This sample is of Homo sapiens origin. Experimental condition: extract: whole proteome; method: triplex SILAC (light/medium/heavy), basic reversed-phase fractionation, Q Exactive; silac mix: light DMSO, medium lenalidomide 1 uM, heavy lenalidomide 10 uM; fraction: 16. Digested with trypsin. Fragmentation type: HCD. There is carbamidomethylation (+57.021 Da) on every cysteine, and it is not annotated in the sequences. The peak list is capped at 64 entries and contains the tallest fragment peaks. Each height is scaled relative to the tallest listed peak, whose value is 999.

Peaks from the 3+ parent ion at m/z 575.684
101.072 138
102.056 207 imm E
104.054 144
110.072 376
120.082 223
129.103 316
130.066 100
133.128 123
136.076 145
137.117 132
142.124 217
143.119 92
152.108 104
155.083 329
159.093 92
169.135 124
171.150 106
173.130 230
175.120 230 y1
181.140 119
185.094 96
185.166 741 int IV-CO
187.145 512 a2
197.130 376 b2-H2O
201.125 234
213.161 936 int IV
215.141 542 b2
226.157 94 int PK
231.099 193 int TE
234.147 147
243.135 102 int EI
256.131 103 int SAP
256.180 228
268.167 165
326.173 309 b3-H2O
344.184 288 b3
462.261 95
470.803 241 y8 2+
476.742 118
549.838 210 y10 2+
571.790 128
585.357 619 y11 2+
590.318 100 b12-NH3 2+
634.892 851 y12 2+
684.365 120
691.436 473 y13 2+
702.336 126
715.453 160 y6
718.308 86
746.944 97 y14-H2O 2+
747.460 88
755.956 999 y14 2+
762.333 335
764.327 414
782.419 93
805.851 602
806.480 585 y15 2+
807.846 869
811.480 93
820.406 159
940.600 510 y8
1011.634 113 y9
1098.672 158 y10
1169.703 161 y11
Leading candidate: LTEIVASAPKGELLKR
Probability correct: 99%
PTMs: none | Explained intensity: 58% | Source protein: Ribosome quality control complex subunit NEMF (NEMF, O60524) | Protein positions: 170-185 | Protein's organism: Homo sapiens | Observed mass: 1724.030 Da